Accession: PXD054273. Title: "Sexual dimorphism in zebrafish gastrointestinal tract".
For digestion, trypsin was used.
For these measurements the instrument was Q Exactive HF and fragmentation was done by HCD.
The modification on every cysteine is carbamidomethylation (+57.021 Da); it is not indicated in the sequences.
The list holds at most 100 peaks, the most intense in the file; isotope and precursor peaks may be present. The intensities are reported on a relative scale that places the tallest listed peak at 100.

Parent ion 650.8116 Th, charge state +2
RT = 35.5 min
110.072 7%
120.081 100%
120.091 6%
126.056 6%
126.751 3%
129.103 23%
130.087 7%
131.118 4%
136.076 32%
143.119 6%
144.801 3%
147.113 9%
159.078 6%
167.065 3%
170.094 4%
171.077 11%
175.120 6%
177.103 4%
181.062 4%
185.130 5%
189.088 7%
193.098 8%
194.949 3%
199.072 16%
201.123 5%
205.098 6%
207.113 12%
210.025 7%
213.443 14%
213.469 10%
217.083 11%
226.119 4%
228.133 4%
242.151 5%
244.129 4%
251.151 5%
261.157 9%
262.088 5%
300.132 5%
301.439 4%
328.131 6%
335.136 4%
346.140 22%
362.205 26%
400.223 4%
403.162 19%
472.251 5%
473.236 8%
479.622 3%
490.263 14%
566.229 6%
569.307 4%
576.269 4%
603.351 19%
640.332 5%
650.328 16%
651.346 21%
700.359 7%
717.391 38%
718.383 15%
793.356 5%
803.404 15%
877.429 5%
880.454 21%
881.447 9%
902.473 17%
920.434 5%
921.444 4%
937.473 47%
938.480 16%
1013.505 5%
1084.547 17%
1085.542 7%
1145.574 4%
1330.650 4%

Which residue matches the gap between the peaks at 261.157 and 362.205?
It works out to 101.048, which fits threonine (T) (residue mass 101.048).

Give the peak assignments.
y1 +K at 147.113, y2 +N at 261.157, y3 +T at 362.205, y4 +Q at 490.263, y5 +L at 603.351, y6 +N at 717.391, y7 +Y at 880.454, y8 +G at 937.473, y9 +F at 1084.547, b2 +ES at 217.083, y1-H2O at 129.103, y1-NH3 at 130.087, y2-NH3 at 244.129, y4-H2O at 472.251, y4-NH3 at 473.236, y6-NH3 at 700.359, b2-H2O at 199.072, b3-H2O at 346.140, b4-H2O at 403.162, b5-H2O at 566.229, b7-H2O at 793.356, a2 at 189.088, int FG-CO at 177.103, int FG at 205.098, int NL at 228.133, int LQ at 242.151, int GYN at 335.136, Imm-F at 120.081, Imm-Y at 136.076, y8 M+1 at 938.480, y9 M+1 at 1085.542

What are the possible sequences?
1. ESFGYNLQTNK, 0.99

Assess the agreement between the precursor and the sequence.
Calculation gives m/z 650.8120, hence an error of -0.7 ppm.

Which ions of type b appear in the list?
b2.

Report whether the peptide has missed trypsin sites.
None.